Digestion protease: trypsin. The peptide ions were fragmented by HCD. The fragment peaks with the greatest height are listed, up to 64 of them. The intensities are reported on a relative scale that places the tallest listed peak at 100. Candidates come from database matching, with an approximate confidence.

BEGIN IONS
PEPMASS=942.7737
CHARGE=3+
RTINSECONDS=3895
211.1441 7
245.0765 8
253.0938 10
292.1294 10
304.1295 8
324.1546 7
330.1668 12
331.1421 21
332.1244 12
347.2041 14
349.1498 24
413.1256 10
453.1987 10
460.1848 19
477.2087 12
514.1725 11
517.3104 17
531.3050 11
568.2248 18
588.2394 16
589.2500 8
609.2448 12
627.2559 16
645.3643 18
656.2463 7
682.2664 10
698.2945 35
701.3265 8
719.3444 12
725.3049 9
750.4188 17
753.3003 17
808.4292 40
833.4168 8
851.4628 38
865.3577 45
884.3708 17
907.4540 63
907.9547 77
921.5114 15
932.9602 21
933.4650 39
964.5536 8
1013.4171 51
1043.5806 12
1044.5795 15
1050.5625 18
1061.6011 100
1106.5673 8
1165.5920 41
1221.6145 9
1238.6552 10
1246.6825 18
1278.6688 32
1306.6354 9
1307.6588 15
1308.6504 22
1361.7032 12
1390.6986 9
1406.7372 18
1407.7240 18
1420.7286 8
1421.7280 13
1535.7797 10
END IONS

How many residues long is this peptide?
The peptide is 25 residues long.

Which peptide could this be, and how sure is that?
DHC(cam)TLAWEPPEEDGGAPITGYIIER
Match probability: 0.99

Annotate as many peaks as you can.
mz,ion
253.0938,b2
324.1546,internal EPP
347.2041,y5^2+
413.1256,b3
453.1987,internal EPPE
514.1725,b4
531.3050,y9^2+
568.2248,internal PPEED
609.2448,b5-H2O
627.2559,b5
645.3643,internal PITGYI
698.2945,b6
750.4188,y6
851.4628,y7
884.3708,b7
907.4540,y17^2+
907.9547,y17^2+ isotope
964.5536,y8
1013.4171,b8
1044.5795,y9-NH3
1061.6011,y9
1246.6825,y12
1361.7032,y13
Further peaks fit a co-eluting peptide: QGYQQLDEIYQGLTAR (2+), giving b3 349.1498, b4 477.2087, y5 517.3104, y7 808.4292, y8 921.5114, y9 1050.5625, y10 1165.5920, y11 1278.6688, y12 1406.7372